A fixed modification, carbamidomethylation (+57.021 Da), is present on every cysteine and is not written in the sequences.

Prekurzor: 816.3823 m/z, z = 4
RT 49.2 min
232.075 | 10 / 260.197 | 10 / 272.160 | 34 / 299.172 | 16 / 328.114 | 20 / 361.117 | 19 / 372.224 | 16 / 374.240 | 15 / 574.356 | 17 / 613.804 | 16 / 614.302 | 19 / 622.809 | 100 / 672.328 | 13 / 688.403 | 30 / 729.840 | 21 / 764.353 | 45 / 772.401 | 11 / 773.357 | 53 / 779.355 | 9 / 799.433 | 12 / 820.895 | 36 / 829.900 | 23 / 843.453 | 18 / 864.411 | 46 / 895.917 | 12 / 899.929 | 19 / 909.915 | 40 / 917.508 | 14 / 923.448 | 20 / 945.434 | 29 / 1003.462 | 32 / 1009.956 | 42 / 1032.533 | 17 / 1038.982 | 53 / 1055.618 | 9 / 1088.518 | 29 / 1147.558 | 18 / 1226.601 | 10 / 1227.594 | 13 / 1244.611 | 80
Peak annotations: y2 +IK 260.197; y3 +N 374.240; y5 +SL 574.356; y6 +N 688.403; y8 +TQ 917.508; y9 +D 1032.533; y10 +D 1147.558; y11 +P 1244.611; y11++ 622.809; b3 +AVQ 299.172; b12++ 672.328; b13++ +D 729.840; b14++ +S 773.357; b15++ +I 829.900; b16++ +C 909.915; b17++ +A 945.434; b18++ +E 1009.956; y7-NH3 799.433; y11-H2O 1226.601; y11-NH3 1227.594; y11-H2O++ 613.804; y11-NH3++ 614.302; b14-H2O++ 764.353; b15-H2O++ 820.895; internal-CA 232.075; internal-PDD 328.114; internal-CAE 361.117
Leading candidate: AVQLNFHD[Dehydrated]GHLEDSICAEPDDTQNSLNIK (confidence 0.60); AVQLNFHDGHLE[Dehydrated]DSICAEPDDTQNSLNIK (confidence 0.10); AVQLNFHDGHLED[Dehydrated]SICAEPDDTQNSLNIK (confidence 0.05)
Measured neutral mass: 3261.500 Da

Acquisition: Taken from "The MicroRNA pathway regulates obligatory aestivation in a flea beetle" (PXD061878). Taxon: Psylliodes chrysocephalus. Sample details: material: whole body, adult females (pool of 4). Digestion enzyme: trypsin. The fragmentation method was HCD, and the measurements were made on Q Exactive.